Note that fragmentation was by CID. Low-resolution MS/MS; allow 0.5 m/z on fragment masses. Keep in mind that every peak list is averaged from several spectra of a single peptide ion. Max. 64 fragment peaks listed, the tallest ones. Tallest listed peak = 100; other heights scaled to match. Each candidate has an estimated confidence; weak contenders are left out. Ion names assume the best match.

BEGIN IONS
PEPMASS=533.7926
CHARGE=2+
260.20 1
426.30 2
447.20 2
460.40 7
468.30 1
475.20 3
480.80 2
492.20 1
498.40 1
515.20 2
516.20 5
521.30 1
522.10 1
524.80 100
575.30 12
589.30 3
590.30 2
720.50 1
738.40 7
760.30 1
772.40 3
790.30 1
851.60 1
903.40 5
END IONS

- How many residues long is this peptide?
  9 amino acid residues.

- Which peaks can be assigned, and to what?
  260.20,y2 +IK
460.40,y4 +SI
575.30,y5 +D
738.40,y6 +Y
492.20,b4
475.20,b4-17
589.30,b5-18
903.40,b8-17
524.80,precursor-18^2

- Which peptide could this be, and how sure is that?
  QSLYDSIIK, probability 99%